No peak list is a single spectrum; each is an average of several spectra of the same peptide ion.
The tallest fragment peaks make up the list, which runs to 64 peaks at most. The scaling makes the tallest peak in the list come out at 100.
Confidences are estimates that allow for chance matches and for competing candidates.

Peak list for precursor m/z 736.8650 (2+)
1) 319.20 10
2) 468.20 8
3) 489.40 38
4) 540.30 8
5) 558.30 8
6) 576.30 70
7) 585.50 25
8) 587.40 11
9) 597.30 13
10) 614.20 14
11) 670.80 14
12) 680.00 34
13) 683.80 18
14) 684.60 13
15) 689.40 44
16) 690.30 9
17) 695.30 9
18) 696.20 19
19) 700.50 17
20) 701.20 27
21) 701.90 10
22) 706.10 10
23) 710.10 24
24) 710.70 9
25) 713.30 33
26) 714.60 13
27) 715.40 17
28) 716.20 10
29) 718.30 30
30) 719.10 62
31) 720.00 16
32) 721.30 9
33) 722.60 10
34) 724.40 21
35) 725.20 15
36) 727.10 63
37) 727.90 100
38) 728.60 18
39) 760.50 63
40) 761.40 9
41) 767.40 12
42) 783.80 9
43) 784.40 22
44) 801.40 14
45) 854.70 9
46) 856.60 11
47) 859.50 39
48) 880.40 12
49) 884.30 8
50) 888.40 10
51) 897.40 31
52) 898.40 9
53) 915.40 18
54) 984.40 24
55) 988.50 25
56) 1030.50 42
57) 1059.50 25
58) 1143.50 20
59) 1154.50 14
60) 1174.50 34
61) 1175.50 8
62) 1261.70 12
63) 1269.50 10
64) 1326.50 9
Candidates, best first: {"NPSDAEVAISGLDGK": "99%"}
Mods: none
Explained intensity: 56%
From protein: Splicing factor U2AF 59 kDa subunit (prp2, P36629)
Residues: 360-374
Order taken from the database: G11-L12
What each peak is:
1) 319.20 10 = y3+
2) 468.20 8 = b5-NH3+
3) 489.40 38 = y5+
4) 540.30 8 = n/a
5) 558.30 8 = y6-H2O+
6) 576.30 70 = y6+
7) 585.50 25 = n/a
8) 587.40 11 = n/a
9) 597.30 13 = b6-NH3+
10) 614.20 14 = b6+
11) 670.80 14 = n/a
12) 680.00 34 = y14++
13) 683.80 18 = n/a
14) 684.60 13 = n/a
15) 689.40 44 = y7+
16) 690.30 9 = y7+ iso1
17) 695.30 9 = b7-H2O+
18) 696.20 19 = b7-NH3+
19) 700.50 17 = n/a
20) 701.20 27 = n/a
21) 701.90 10 = n/a
22) 706.10 10 = n/a
23) 710.10 24 = n/a
24) 710.70 9 = n/a
25) 713.30 33 = b7+
26) 714.60 13 = n/a
27) 715.40 17 = n/a
28) 716.20 10 = n/a
29) 718.30 30 = n/a
30) 719.10 62 = n/a
31) 720.00 16 = n/a
32) 721.30 9 = n/a
33) 722.60 10 = n/a
34) 724.40 21 = n/a
35) 725.20 15 = n/a
36) 727.10 63 = n/a
37) 727.90 100 = precursor-H2O++
38) 728.60 18 = n/a
39) 760.50 63 = y8+
40) 761.40 9 = y8+ iso1
41) 767.40 12 = b8-NH3+
42) 783.80 9 = n/a
43) 784.40 22 = b8+
44) 801.40 14 = n/a
45) 854.70 9 = n/a
46) 856.60 11 = n/a
47) 859.50 39 = y9+
48) 880.40 12 = b9-NH3+
49) 884.30 8 = n/a
50) 888.40 10 = n/a
51) 897.40 31 = b9+
52) 898.40 9 = b9+ iso1
53) 915.40 18 = n/a
54) 984.40 24 = b10+
55) 988.50 25 = y10+
56) 1030.50 42 = n/a
57) 1059.50 25 = y11+
58) 1143.50 20 = n/a
59) 1154.50 14 = b12+
60) 1174.50 34 = y12+
61) 1175.50 8 = y12+ iso1
62) 1261.70 12 = y13+
63) 1269.50 10 = b13+
64) 1326.50 9 = b14+

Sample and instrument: Organism(s): Schizosaccharomyces pombe. Dissociation method: CID. Low-resolution MS/MS; allow 0.5 m/z on fragment masses.